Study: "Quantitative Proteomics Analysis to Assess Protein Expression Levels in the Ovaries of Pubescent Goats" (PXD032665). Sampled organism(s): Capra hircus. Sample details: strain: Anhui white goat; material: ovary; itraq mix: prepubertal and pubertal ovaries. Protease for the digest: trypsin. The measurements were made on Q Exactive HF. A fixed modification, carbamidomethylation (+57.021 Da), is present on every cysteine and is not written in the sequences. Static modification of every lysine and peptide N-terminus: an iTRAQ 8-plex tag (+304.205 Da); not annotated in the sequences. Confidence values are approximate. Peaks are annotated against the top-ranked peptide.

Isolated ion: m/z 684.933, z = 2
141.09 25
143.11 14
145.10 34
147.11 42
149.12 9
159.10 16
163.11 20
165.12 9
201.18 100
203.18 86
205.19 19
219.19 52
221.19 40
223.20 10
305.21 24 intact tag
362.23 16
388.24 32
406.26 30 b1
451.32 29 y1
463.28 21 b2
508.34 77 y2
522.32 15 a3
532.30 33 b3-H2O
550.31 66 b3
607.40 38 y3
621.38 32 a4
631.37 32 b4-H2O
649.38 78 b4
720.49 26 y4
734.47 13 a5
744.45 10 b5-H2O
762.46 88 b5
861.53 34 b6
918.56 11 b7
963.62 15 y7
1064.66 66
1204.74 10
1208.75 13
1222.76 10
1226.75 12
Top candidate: TGSVLVGK
Assignment confidence: 99%
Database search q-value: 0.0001; Precursor neutral mass: 1367.851 Da